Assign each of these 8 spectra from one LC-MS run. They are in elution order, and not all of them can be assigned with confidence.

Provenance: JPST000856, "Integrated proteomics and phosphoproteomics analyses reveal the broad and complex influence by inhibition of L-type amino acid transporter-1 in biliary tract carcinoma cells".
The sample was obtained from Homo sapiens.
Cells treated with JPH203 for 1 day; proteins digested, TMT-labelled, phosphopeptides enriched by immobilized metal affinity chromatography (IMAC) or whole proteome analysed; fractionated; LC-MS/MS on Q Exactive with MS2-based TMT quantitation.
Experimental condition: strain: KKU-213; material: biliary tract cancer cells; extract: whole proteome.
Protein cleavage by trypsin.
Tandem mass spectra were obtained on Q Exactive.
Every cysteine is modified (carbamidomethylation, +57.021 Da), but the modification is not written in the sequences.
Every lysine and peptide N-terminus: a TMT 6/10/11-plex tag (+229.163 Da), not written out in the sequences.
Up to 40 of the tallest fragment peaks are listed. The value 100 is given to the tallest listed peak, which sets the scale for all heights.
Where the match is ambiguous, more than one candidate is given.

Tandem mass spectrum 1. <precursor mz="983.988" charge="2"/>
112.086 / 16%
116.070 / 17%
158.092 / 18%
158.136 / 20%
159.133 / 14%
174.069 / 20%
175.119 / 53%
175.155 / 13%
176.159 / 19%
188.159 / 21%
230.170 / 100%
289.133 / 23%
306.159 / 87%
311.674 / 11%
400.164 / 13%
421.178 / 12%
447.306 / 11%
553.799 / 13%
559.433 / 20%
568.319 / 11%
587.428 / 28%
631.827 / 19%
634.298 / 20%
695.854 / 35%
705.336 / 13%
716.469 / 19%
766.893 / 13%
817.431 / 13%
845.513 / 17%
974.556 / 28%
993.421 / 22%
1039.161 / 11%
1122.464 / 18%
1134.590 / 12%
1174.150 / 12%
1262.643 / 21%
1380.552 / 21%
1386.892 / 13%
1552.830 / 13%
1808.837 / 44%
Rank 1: KEEECQAGAAEMR
Est. probability: 0.99
Formula: C74[13C]8H137N21[15N]2O28S2
Share of listed intensity explained: 67%
Bonds covered: 11 of 12
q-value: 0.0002
Protein: CDK5 regulatory subunit-associated protein 3 (CDK5RAP3, Q96JB5)
Assignments: 175.119 = y1 | 306.159 = y2 | 634.298 = y6 | 705.336 = y7 | 993.421 = y9 | 1122.464 = y10 | 1380.552 = y12 | 587.428 = b1 | 716.469 = b2 | 845.513 = b3 | 974.556 = b4 | 1134.590 = b5 | 1262.643 = b6 | 631.827 = b6++ | 695.854 = b8++ | 766.893 = b10++ | 158.092 = y1-NH3 | 289.133 = y2-NH3 | 559.433 = a1 | 112.086 = imm(R-NH3) | 230.170 = cleaved tag

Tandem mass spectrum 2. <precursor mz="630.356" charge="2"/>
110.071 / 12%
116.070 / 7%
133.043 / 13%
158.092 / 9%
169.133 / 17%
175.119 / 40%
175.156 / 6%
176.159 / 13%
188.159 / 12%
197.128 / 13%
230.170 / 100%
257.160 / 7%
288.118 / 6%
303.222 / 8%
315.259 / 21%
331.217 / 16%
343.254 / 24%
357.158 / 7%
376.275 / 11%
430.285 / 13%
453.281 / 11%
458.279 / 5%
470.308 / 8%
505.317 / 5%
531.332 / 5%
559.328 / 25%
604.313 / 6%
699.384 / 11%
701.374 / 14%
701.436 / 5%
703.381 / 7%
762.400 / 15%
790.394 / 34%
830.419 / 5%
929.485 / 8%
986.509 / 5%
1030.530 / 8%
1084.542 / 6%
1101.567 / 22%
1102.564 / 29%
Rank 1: TVEACPVVR
Est. probability: 0.80
Assignments: 175.119 = y1 | 470.308 = y4 | 701.374 = y6 | 830.419 = y7 | 929.485 = y8 | 331.217 = b1 | 430.285 = b2 | 559.328 = b3 | 790.394 = b5 | 986.509 = b7 | 158.092 = y1-NH3 | 257.160 = y2-NH3 | 453.281 = y4-NH3 | 303.222 = a1 | 531.332 = a3 | 762.400 = a5 | 357.158 = internal CPV | 133.043 = imm(C(cam)) | 230.170 = cleaved tag

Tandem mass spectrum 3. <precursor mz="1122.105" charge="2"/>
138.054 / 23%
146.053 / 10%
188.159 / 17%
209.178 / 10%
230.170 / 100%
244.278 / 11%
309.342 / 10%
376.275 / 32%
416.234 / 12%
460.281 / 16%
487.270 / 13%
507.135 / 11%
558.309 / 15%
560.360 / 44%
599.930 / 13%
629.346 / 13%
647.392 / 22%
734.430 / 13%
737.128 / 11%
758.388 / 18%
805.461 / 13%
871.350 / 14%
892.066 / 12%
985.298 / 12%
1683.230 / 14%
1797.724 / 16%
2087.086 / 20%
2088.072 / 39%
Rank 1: GEAAAERPGEAAVASSPSK
Est. probability: 0.99
Formula: C89[13C]8H161N25[15N]2O33
Share of listed intensity explained: 53%
Bonds covered: 10 of 18
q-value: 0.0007
Protein: Myristoylated alanine-rich C-kinase substrate (MARCKS, P29966)
Assignments: 376.275 = y1 | 560.360 = y3 | 647.392 = y4 | 734.430 = y5 | 805.461 = y6 | 416.234 = b2 | 487.270 = b3 | 558.309 = b4 | 629.346 = b5 | 758.388 = b6 | 230.170 = cleaved tag

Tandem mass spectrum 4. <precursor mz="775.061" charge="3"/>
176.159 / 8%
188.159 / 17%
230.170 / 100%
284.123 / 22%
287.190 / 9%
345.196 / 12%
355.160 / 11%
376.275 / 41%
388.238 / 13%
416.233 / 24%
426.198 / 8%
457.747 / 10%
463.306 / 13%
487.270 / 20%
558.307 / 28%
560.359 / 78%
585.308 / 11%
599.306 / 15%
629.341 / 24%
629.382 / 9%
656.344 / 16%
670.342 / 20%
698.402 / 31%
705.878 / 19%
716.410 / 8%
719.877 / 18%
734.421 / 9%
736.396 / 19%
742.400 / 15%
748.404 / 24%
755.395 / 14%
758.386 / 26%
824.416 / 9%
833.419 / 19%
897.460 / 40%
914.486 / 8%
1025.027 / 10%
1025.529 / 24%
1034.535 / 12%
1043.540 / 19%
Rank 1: GEAAAERPGEAAVASS[Phospho]PSK
Est. probability: 0.95
Formula: C89[13C]8H162N25[15N]2O36P
Share of listed intensity explained: 71%
Bonds covered: 14 of 18
Protein: Myristoylated alanine-rich C-kinase substrate (MARCKS, P29966)
Assignments: 376.275 = y1 | 463.306 = y2 | 560.359 = y3 | 287.190 = b1 | 416.233 = b2 | 487.270 = b3 | 558.307 = b4 | 629.341 = b5 | 758.386 = b6 | 914.486 = b7 | 457.747 = b7++ | 599.306 = b10++ | 670.342 = b12++ | 719.877 = b13++ | 755.395 = b14++ | 629.382 = y4-H3PO4 | 716.410 = y5-H3PO4 | 897.460 = b7-NH3 | 833.419 = b16-H3PO4++ | 388.238 = a2 | 742.400 = parent-H3PO4+++ | 284.123 = internal PGE | 355.160 = internal PGEA | 426.198 = internal PGEAA | 230.170 = cleaved tag

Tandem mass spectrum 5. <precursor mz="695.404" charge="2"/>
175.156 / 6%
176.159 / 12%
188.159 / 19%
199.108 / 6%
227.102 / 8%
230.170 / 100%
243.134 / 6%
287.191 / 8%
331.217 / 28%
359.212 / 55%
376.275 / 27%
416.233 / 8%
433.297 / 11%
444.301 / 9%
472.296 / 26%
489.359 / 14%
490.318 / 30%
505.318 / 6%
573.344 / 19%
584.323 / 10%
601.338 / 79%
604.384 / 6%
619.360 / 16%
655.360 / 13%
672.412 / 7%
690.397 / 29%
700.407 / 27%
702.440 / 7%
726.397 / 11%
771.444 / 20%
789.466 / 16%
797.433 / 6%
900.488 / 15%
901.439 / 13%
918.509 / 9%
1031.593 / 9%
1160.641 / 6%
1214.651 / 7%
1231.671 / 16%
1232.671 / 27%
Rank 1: ELEVAEGGK
Est. probability: 0.99
Formula: C55[13C]8H106N12[15N]2O20
Share of listed intensity explained: 72%
Bonds covered: 8 of 8
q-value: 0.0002
Protein: Hsp90 co-chaperone Cdc37 (CDC37, Q16543)
Assignments: 376.275 = y1 | 433.297 = y2 | 490.318 = y3 | 619.360 = y4 | 690.397 = y5 | 789.466 = y6 | 918.509 = y7 | 1031.593 = y8 | 359.212 = b1 | 472.296 = b2 | 601.338 = b3 | 700.407 = b4 | 771.444 = b5 | 900.488 = b6 | 331.217 = a1 | 444.301 = a2 | 573.344 = a3 | 672.412 = a4 | 243.134 = internal LE | 230.170 = cleaved tag
Another precursor seems to contribute: GEPAAAAAPEAGASPVEK [z=3] - 416.233 = b2 | 505.318 = y2 | 584.323 = b4 | 604.384 = y3 | 655.360 = b5 | 726.397 = b6 | 797.433 = b7

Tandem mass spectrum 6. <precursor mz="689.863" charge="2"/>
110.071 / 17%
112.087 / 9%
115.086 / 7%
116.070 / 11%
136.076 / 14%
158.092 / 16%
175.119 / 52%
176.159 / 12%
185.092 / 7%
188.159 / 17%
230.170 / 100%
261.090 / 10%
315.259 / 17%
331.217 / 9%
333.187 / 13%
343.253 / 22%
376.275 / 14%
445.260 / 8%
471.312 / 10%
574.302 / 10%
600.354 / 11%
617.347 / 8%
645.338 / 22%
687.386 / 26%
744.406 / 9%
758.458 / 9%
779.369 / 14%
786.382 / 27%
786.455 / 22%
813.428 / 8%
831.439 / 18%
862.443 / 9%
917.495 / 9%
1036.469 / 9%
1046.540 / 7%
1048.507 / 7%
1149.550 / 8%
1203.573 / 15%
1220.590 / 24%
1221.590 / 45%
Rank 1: LQESVMEASR
Est. probability: 0.95
Formula: C54[13C]4H100N15[15N]O20S
Share of listed intensity explained: 51%
Bonds covered: 8 of 9
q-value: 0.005
Protein: Double-strand-break repair protein rad21 homolog (RAD21, O60216)
Assignments: 175.119 = y1 | 333.187 = y3 | 779.369 = y7 | 1036.469 = y9 | 343.253 = b1 | 471.312 = b2 | 600.354 = b3 | 687.386 = b4 | 786.455 = b5 | 917.495 = b6 | 1046.540 = b7 | 158.092 = y1-NH3 | 315.259 = a1 | 758.458 = a5 | 112.087 = imm(R-NH3) | 230.170 = cleaved tag

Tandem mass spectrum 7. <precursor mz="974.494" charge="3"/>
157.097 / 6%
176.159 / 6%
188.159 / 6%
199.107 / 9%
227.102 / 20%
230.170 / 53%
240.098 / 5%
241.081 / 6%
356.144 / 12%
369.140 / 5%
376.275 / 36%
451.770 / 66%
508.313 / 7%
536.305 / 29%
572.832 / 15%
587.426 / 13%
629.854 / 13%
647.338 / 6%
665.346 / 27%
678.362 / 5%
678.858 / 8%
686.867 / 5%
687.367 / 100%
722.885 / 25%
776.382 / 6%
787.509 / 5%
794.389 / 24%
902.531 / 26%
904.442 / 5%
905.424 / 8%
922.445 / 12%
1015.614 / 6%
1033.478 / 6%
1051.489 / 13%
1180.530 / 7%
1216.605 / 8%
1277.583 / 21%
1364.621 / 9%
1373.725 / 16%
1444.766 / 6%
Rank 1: KAEDIENDALSPEEQEECK
Est. probability: 0.99
Formula: C114[13C]12H204N27[15N]3O46S
Share of listed intensity explained: 93%
Bonds covered: 17 of 18
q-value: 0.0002
Protein: E3 SUMO-protein ligase RanBP2 (RANBP2, P49792)
Assignments: 376.275 = y1 | 536.305 = y2 | 665.346 = y3 | 794.389 = y4 | 922.445 = y5 | 1051.489 = y6 | 1180.530 = y7 | 1277.583 = y8 | 1364.621 = y9 | 587.426 = b1 | 787.509 = b3 | 902.531 = b4 | 451.770 = b4++ | 1015.614 = b5 | 508.313 = b5++ | 572.832 = b6++ | 629.854 = b7++ | 1373.725 = b8 | 687.367 = b8++ | 1444.766 = b9 | 722.885 = b9++ | 647.338 = y3-H2O | 776.382 = y4-H2O | 904.442 = y5-H2O | 905.424 = y5-NH3 | 1033.478 = y6-H2O | 678.362 = b8-H2O++ | 678.858 = b8-NH3++ | 199.107 = internal PE-CO | 227.102 = internal PE | 356.144 = internal PEE | 230.170 = cleaved tag

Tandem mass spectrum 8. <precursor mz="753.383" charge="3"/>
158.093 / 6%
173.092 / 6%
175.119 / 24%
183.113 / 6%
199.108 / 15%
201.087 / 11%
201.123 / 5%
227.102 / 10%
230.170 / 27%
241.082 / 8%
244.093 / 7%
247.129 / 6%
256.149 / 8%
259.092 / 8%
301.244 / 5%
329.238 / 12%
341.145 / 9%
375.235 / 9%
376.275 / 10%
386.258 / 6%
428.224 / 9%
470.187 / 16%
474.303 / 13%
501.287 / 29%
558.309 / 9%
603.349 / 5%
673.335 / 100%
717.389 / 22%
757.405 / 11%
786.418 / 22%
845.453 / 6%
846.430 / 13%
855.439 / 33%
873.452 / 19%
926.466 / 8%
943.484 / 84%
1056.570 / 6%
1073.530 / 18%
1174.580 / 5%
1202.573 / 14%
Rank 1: VGDGDLSAEEIPENEVSLR
Est. probability: 0.99
Formula: C92[13C]4H157N24[15N]O37
Share of listed intensity explained: 92%
Bonds covered: 16 of 18
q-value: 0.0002
Protein: Ribosomal RNA processing protein 1 homolog B (RRP1B, Q14684)
Assignments: 175.119 = y1 | 375.235 = y3 | 474.303 = y4 | 603.349 = y5 | 717.389 = y6 | 846.430 = y7 | 943.484 = y8 | 1056.570 = y9 | 329.238 = b1 | 386.258 = b2 | 501.287 = b3 | 558.309 = b4 | 673.335 = b5 | 786.418 = b6 | 873.452 = b7 | 1073.530 = b9 | 1202.573 = b10 | 158.093 = y1-NH3 | 855.439 = b7-H2O | 301.244 = a1 | 845.453 = a7 | 1174.580 = a10 | 173.092 = internal AE-CO | 183.113 = internal LS-H2O | 199.108 = internal PE-CO | 201.087 = internal AE | 201.123 = internal LS | 227.102 = internal PE | 241.082 = internal EE-H2O | 244.093 = internal EN | 259.092 = internal EE | 341.145 = internal PEN | 470.187 = internal PENE | 230.170 = cleaved tag